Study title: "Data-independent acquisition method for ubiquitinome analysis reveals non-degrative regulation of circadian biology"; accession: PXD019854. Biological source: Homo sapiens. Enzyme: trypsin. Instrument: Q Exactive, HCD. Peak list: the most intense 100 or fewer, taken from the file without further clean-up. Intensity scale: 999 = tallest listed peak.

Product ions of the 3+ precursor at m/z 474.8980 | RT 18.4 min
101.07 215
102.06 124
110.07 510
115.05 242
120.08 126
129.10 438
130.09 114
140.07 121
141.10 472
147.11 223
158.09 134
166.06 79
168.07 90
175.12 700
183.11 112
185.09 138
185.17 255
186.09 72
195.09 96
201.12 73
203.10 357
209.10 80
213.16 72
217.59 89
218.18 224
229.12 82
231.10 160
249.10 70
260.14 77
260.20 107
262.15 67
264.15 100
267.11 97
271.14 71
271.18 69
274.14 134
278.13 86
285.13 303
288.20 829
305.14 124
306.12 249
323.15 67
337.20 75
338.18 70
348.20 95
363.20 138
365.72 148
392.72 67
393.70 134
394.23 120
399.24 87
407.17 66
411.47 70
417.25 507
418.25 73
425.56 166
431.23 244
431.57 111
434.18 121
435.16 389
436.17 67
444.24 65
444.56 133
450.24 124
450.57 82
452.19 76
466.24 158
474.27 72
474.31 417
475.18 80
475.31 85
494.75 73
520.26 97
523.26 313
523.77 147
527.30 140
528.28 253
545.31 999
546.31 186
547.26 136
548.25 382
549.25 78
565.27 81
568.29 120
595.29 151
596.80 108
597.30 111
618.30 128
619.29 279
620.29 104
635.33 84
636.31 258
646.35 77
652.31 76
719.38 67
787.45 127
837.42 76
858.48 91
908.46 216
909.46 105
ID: TEFHAK[GG]EQYR (99%)
Modifications: a diglycine remnant of ubiquitin on K6 | Calculated monoisotopic mass: 1421.6688 Da | Precursor error: +2.4 ppm | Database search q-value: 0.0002 | Source protein: Protein Lines homolog 1 (LINS1, Q8NG48) | Observed mass: 1421.672 Da | Residues the ladder does not order: T1-E2
Annotated peaks: 101.07 imm Q, 102.06 imm E, 110.07 imm H, 120.08 imm F, 158.09 y1-NH3, 175.12 y1, 203.10 a2, 231.10 b2, 338.18 y2, 466.24 y3, 523.26 y7(2+), 523.77 y7(2+) M+1, 595.29 y4, 596.80 y8(2+), 597.30 y8(2+) M+1, 652.31 y9-H2O(2+), 837.42 y5, 908.46 y6, 909.46 y6 M+1